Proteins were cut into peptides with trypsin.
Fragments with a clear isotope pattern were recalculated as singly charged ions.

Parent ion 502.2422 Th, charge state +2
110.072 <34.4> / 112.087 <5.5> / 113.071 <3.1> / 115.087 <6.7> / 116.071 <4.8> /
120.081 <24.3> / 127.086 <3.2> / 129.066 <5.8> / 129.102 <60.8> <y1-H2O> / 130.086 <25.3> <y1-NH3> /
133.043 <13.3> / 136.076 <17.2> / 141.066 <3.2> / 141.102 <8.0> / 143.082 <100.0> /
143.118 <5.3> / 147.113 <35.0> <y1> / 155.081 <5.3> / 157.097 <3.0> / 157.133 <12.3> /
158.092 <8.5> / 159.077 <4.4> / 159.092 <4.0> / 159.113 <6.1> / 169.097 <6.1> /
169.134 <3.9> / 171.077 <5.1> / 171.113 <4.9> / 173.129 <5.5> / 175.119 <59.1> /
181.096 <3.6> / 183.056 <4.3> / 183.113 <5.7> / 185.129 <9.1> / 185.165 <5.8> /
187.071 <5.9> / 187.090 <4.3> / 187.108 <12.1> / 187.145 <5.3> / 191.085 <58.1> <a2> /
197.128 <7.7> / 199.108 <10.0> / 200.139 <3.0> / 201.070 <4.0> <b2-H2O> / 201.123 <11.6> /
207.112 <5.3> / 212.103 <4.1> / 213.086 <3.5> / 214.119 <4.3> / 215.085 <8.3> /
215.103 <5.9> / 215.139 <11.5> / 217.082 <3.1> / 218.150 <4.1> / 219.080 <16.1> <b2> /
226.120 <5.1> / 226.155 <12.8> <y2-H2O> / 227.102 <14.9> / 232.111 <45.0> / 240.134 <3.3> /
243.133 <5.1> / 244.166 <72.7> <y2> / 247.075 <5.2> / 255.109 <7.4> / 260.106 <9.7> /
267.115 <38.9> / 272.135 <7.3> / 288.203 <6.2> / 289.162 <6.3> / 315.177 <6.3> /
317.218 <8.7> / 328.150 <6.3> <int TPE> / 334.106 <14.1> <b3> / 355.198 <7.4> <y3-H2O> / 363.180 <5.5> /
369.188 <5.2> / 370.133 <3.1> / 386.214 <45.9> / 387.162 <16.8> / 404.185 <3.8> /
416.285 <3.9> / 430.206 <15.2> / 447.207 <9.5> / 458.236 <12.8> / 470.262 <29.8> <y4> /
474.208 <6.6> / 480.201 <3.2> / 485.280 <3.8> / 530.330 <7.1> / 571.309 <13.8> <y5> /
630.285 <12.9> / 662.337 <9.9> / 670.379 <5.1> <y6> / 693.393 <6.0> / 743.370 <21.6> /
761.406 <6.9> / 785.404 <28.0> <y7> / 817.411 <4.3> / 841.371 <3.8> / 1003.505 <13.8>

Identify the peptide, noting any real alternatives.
{"SMDVTPEPK": 0.99}

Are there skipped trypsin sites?
No site was missed.

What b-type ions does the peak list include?
b2 and b3.

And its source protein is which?
Uncharacterized protein LOC118268974 (LOC118268974, A0A9R0D4N4, Spodoptera frugiperda), residues 135 to 143 (not unique: other genes encoding it, 1).

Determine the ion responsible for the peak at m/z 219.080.
The ion b2 gives the peak at m/z 219.080; it corresponds to the first 2 residues (SM), charge 1+.